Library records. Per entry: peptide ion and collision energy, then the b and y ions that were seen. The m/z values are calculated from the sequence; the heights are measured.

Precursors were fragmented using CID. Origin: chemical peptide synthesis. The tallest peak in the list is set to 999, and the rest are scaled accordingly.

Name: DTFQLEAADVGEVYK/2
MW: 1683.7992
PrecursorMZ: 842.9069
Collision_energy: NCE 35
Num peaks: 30
310.176 146 y2
364.150 16 b3
405.206 2 y7^2
409.245 158 y3
476.243 4 y9^2
492.209 130 b4
538.287 420 y4
595.309 889 y5
597.306 21 y11^2
605.293 359 b5
661.335 91 y12^2
694.377 314 y6
734.336 656 b6
734.870 656 y13^2
785.393 18 y14^2
805.373 536 b7
809.404 856 y7
876.410 499 b8
880.441 867 y8
951.478 921 y9
991.437 216 b9
1080.521 999 y10
1090.505 667 b10
1147.527 361 b11
1193.605 456 y11
1276.569 220 b12
1321.663 101 y12
1375.638 272 b13
1468.732 4 y13
1538.701 210 b14

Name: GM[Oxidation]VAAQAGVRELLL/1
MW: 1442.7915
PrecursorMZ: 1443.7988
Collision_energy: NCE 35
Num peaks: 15
643.414 142 y5
645.302 18 b7
742.482 81 y6
799.504 207 y7
801.392 82 b9
870.541 285 y8
957.493 107 b10
998.599 150 y9
1069.636 250 y10
1086.536 212 b11
1140.674 216 y11
1199.620 140 b12
1239.742 397 y12
1312.704 999 b13
1386.777 76 y13

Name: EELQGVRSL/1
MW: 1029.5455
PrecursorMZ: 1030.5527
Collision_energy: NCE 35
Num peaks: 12
372.177 12 b3
375.235 18 y3
474.303 9 y4
500.235 3 b4
531.325 63 y5
557.257 15 b5
656.325 22 b6
659.383 85 y6
772.468 999 y7
812.426 299 b7
899.458 165 b8
901.510 475 y8

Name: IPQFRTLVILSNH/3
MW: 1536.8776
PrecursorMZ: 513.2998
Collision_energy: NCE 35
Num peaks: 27
156.077 77 y1
179.079 6 y3^2
211.144 19 b2
270.120 18 y2
292.164 5 y5^2
339.203 32 b3
341.698 80 y6^2
357.152 189 y3
372.214 99 b6^2
398.240 19 y7^2
428.756 306 b7^2
448.764 46 y8^2
470.236 967 y4
478.290 474 b8^2
486.271 20 b4
526.814 10 y9^2
534.832 185 b9^2
583.320 433 y5
591.374 122 b10^2
664.378 799 y11^2
682.388 253 y6
691.911 92 b12^2
712.904 999 y12^2
743.420 41 b6
795.472 12 y7
856.504 45 b7
955.572 122 b8

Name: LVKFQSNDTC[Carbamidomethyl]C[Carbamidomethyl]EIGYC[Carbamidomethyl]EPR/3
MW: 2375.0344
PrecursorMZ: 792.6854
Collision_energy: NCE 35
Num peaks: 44
272.172 90 y2
281.126 11 y4^2
341.255 59 b3
352.211 10 b6^2
362.658 20 y5^2
391.169 13 y6^2
401.214 63 y3
409.232 6 b7^2
447.711 60 y7^2
488.323 29 b4
512.232 17 y8^2
517.269 19 b9^2
561.245 210 y4
592.247 85 y9^2
597.285 27 b10^2
616.382 97 b5
672.263 83 y10^2
677.300 28 b11^2
703.414 32 b6
722.786 39 y11^2
724.308 279 y5
741.821 240 b12^2
780.300 31 y12^2
781.330 999 y6
817.457 31 b7
826.874 33 b14^2
837.321 29 y13^2
880.837 124 y14^2
894.414 210 y7
908.406 80 b15^2
932.484 38 b8
988.421 41 b16^2
1023.456 61 y8
1033.531 91 b9
1131.982 5 y18^2
1183.487 59 y9
1193.562 37 b10
1343.518 12 y10
1353.593 14 b11
1444.565 4 y11
1482.635 12 b12
1595.719 4 b13
1652.741 3 b14
1815.804 1 b15

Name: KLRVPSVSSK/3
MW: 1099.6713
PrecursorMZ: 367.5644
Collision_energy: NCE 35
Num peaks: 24
147.113 39 y1
210.626 5 y4^2
234.145 12 y2
242.186 1 b2
249.182 7 b4^2
254.142 5 y5^2
297.708 3 b5^2
302.669 46 y6^2
321.177 49 y3
341.224 22 b6^2
352.203 26 y7^2
390.758 27 b7^2
398.287 5 b3
420.245 48 y4
430.253 95 y8^2
434.274 35 b8^2
477.790 199 b9^2
486.795 999 y9^2
497.356 7 b4
507.277 49 y5
604.330 24 y6
681.441 1 b6
703.398 6 y7
780.509 3 b7

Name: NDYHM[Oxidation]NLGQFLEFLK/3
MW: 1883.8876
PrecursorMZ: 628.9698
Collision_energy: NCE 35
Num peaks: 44
204.136 1 y3^2
230.077 42 b2
260.197 32 y2
325.200 10 y5^2
339.121 4 b5^2
393.140 19 b3
396.142 50 b6^2
398.734 127 y6^2
407.265 154 y3
452.685 451 b7^2
462.763 103 y7^2
481.195 117 b8^2
491.274 75 y8^2
530.199 26 b4
536.308 670 y4
545.225 682 b9^2
547.816 74 y9^2
604.837 114 y10^2
618.759 399 b10^2
649.392 601 y5
675.301 158 b11^2
677.235 22 b5
678.355 33 y11^2
739.822 143 b12^2
746.884 29 y12^2
791.278 173 b6
796.460 999 y6
813.356 133 b13^2
828.416 384 y13^2
869.898 267 b14^2
885.930 87 y14^2
904.362 151 b7
924.519 321 y7
961.383 136 b8
981.540 702 y8
1089.442 74 b9
1094.625 11 y9
1208.667 1 y10
1236.510 7 b10
1349.594 2 b11
1355.703 1 y11
1478.637 1 b12
1492.762 1 y12
1655.825 1 y13

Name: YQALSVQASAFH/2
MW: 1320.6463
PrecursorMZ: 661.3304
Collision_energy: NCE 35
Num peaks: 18
292.129 438 b2
363.166 293 b3
374.182 117 y3
461.214 64 y4
476.250 209 b4
480.251 14 y9^2
532.251 88 y5
563.282 55 b5
579.799 46 y11^2
759.378 294 y7
790.409 40 b7
846.410 509 y8
861.446 65 b8
948.479 132 b9
959.495 230 y9
1019.516 35 b10
1030.532 999 y10
1166.584 87 b11

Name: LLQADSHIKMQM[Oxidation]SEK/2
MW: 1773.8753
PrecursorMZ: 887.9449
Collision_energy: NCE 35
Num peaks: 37
276.155 19 y2
355.234 69 b3
363.187 53 y3
383.198 19 b7^2
426.271 54 b4
449.212 9 y7^2
510.223 65 y4
541.298 139 b5
569.308 13 b10^2
574.284 35 y9^2
617.800 139 y10^2
628.330 46 b6
633.337 32 b11^2
638.281 88 y5
675.313 66 y11^2
706.855 85 b12^2
710.832 87 y12^2
750.371 73 b13^2
765.389 363 b7
769.322 267 y6
774.861 171 y13^2
814.892 216 b14^2
831.403 149 y14^2
878.473 999 b8
897.417 166 y7
1006.568 143 b9
1010.501 139 y8
1137.609 75 b10
1147.560 130 y9
1234.592 435 y10
1265.667 101 b11
1349.619 113 y11
1412.703 70 b12
1420.656 80 y12
1499.734 24 b13
1548.714 41 y13
1628.777 2 b14

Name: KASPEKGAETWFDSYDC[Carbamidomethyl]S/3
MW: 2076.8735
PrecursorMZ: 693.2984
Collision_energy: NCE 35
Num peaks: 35
200.139 9 b2
257.137 9 b5^2
266.081 74 y2
287.171 16 b3
321.184 12 b6^2
381.107 50 y3
384.224 6 b4
385.214 30 b8^2
449.735 99 b9^2
500.259 107 b10^2
513.267 42 b5
544.171 80 y4
593.299 327 b11^2
631.203 189 y5
641.362 978 b6
698.383 28 b7
724.346 309 b13^2
746.230 99 y6
767.862 294 b14^2
769.420 8 b8
783.314 82 y13^2
849.394 682 b15^2
893.298 82 y7
896.362 71 y15^2
898.463 153 b9
906.907 502 b16^2
939.878 126 y16^2
975.397 311 y17^2
986.923 999 b17^2
999.511 19 b10
1079.377 25 y8
1180.425 39 y9
1185.590 27 b11
1380.505 13 y11
1437.526 6 y12

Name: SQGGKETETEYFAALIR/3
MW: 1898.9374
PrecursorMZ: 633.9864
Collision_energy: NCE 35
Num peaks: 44
201.147 8 y3^2
216.098 95 b2
272.184 10 y5^2
273.119 18 b3
288.203 337 y2
294.143 8 b6^2
330.141 16 b4
345.719 76 y6^2
401.287 373 y3
409.188 24 b8^2
427.250 159 y7^2
458.236 79 b5
459.712 90 b9^2
472.324 721 y4
491.771 11 y8^2
524.233 443 b10^2
542.295 133 y9^2
543.361 949 y5
587.278 38 b6
605.765 517 b11^2
606.817 400 y10^2
657.340 22 y11^2
679.299 590 b12^2
688.326 50 b7
690.430 835 y6
714.818 334 b13^2
750.336 530 b14^2
785.909 58 y13^2
806.878 655 b15^2
814.420 129 y14^2
817.369 115 b8
842.931 999 y15^2
853.493 515 y7
863.420 325 b16^2
918.416 54 b9
982.536 64 y8
1047.459 178 b10
1083.583 21 y9
1210.522 66 b11
1212.626 12 y10
1313.674 1 y11
1357.591 5 b12
1428.628 1 b13
1499.665 1 b14

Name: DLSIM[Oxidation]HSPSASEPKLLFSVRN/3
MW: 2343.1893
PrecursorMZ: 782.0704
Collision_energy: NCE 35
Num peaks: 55
229.118 24 b2
238.135 9 y4^2
289.162 18 y2
316.150 74 b3
357.168 11 b6^2
368.211 9 y6^2
388.230 39 y3
429.234 33 b4
449.210 11 b8^2
475.262 125 y4
488.801 48 y8^2
492.726 15 b9^2
528.245 17 b10^2
537.327 602 y9^2
571.761 33 b11^2
576.270 56 b5
601.848 57 y10^2
622.331 424 y5
636.282 61 b12^2
645.364 43 y11^2
680.883 57 y12^2
684.809 409 b13^2
713.329 142 b6
724.399 120 y13^2
735.415 459 y6
748.856 238 b14^2
772.925 636 y14^2
800.361 131 b7
805.398 93 b15^2
816.441 785 y15^2
848.499 442 y7
861.940 60 b16^2
884.971 999 y16^2
897.413 31 b8
935.474 37 b17^2
958.488 711 y17^2
976.594 84 y8
984.445 61 b9
1015.030 65 y18^2
1028.525 29 b19^2
1055.483 83 b10
1058.546 169 y19^2
1073.647 355 y9
1106.575 55 b20^2
1142.515 30 b11
1202.689 31 y10
1271.557 297 b12
1289.721 26 y11
1360.758 7 y12
1368.610 1 b13
1447.790 4 y13
1496.705 2 b14
1544.843 48 y14
1631.875 6 y15
1722.873 1 b16

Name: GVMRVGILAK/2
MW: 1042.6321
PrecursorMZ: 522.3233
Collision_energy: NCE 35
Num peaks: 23
147.113 6 y1
157.097 8 b2
218.150 141 y2
272.157 5 b5^2
288.138 16 b3
331.234 116 y3
357.210 14 b7^2
378.758 20 y7^2
413.752 34 b8^2
444.239 184 b4
444.278 184 y8^2
444.318 184 y4
449.271 26 b9^2
493.813 38 y9^2
501.340 79 y5
543.307 40 b5
600.329 92 b6
600.408 92 y6
713.413 335 b7
756.509 23 y7
826.497 999 b8
887.549 63 y8
897.534 684 b9